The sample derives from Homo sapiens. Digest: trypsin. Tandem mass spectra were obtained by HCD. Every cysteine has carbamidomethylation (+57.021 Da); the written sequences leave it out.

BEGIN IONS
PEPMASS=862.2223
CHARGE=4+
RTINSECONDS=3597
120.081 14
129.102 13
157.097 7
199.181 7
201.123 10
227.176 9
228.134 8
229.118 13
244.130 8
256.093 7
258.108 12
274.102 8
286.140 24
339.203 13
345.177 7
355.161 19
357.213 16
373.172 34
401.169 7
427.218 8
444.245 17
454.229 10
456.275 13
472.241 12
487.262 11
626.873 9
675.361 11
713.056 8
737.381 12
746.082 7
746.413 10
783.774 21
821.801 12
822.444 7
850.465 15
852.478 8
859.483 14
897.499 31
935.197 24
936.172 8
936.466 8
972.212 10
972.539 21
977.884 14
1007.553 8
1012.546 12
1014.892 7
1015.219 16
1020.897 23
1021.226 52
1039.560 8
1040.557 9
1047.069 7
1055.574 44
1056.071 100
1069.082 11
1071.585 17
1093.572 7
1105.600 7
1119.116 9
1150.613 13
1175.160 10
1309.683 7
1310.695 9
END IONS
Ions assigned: 1021.226 [y27 3+ isotope], 897.499 [y24 3+], 935.197 [y25 3+], 286.140 [b3], 1020.897 [y27 3+], 783.774 [y21 3+], 977.884 [y26 3+], 859.483 [y23 3+], 456.275 [y8 2+], 229.118 [b2], 737.381 [b7-H2O], 1012.546 [y18 2+], 675.361 [y18 3+], 1069.082 [y19 2+], 746.413 [y20 3+ isotope], 201.123 [a2], 1175.160 [y21 2+], 626.873 [y11 2+], 1039.560 [b19 2+], 713.056 [y19 3+], 401.169 [DGVE internal], 746.082 [y20 3+]
Putative peptide: IDGVEQLNNILVIGMTNRPDLIDEALLRPGR at M+1 (0.90)
Modified residues: none
Elemental formula: C149H254N44O47S
Source protein: Vesicle-fusing ATPase (NSF, P46459)
Protein positions: 358-388
Protein's organism: Homo sapiens